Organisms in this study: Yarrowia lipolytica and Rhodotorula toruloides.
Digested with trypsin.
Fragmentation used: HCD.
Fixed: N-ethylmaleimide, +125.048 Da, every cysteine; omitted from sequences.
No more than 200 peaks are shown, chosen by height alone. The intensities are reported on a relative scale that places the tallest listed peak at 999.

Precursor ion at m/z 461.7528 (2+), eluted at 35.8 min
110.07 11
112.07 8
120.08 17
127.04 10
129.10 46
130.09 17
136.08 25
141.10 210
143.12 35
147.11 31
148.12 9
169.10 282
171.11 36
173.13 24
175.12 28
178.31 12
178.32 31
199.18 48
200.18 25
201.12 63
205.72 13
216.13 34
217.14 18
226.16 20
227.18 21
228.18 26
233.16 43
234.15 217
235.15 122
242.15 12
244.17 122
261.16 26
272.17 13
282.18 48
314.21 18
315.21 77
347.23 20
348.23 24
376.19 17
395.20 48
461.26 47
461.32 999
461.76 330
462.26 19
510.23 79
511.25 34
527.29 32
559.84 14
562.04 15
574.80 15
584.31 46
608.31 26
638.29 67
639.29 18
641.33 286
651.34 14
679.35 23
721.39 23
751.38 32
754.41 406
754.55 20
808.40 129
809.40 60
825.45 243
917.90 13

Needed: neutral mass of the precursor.
From (m/z − 1.00728) × 2 we get 921.491 Da.

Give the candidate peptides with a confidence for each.
PALGGPDAPK (0.99)

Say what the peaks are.
y8 (754.41) | prec^2+ (461.76) | y7 (641.33) | b2 (169.10) | y9 (825.45) | a2 (141.10) | y2 (244.17) | y3 (315.21) | b3 (282.18) | y1-H2O (129.10) | y6 (584.31) | internal LG (171.11) | internal LG-CO (143.12) | y5 (527.29) | y1 (147.11) | b7 (608.31) | b8 (679.35) | y2-H2O (226.16) | prec^2+ M+1 (462.26) | y1-NH3 (130.09) | y1 M+1 (148.12)

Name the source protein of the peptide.
Putative Zuotin (FGENESH: predicted gene_12.236, A0A0K3CP08, Rhodotorula toruloides), residues 216 to 225.

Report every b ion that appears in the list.
b2, b3, b7 and b8.

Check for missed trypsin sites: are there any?
No.